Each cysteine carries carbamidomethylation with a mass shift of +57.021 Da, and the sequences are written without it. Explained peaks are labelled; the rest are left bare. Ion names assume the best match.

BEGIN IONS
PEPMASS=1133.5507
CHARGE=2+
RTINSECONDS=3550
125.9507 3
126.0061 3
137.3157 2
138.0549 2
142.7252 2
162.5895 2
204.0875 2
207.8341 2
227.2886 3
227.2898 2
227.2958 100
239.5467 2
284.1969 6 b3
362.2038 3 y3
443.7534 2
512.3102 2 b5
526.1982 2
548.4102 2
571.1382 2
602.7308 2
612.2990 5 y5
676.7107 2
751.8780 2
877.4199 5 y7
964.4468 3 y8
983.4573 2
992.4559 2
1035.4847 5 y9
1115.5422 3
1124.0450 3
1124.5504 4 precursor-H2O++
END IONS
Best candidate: LGILDFTEQDVASHQSYSQK
Assignment confidence: highly likely
Mods: none
Monoisotopic mass: 2265.0913 Da
Explained intensity: 18%
Bonds covered: 7 of 19
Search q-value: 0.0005
Source protein: Hematopoietic progenitor cell antigen CD34 (CD34, P28906)
Protein positions: 270-289
Species: Homo sapiens
Neutral mass: 2265.087 Da

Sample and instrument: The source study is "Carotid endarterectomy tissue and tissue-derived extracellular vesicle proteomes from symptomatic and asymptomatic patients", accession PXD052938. Sample source (organism): Homo sapiens. Proteolysis: trypsin. The mass spectrometer used was Orbitrap Exploris 480, with HCD as the fragmentation method.